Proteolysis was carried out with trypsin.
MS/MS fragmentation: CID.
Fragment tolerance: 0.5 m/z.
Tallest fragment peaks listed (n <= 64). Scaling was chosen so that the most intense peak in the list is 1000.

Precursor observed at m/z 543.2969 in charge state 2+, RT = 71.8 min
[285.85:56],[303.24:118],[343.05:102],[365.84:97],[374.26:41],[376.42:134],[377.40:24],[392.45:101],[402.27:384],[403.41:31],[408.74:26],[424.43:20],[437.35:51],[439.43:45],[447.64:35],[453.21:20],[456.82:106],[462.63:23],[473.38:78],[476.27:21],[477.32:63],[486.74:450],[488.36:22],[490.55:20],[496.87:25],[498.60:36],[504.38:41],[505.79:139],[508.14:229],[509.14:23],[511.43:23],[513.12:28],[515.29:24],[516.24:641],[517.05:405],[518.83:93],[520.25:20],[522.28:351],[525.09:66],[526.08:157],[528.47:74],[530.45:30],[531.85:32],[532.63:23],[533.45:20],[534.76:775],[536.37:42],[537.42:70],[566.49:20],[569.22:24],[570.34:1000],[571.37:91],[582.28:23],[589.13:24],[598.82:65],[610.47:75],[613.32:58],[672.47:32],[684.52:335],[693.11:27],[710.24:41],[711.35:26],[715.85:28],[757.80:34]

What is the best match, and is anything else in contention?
{"(ac)-MEVNPPK(tmt)": "near certain"}

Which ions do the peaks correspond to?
[(303.24, "b2+"), (343.05, "y4++"), (374.26, "a3+"), (376.42, "y1+"), (377.40, "y1+ M+1"), (392.45, "y5++"), (402.27, "b3+"), (403.41, "b3+ M+1"), (456.82, "y6++"), (473.38, "y2+"), (516.24, "b4+"), (534.76, "p-H2O++"), (570.34, "y3+"), (571.37, "y3+ M+1"), (613.32, "b5+"), (684.52, "y4+")]

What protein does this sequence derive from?
Trafficking protein particle complex subunit 13 (Trappc13, Q3TIR1), residues 1 to 7.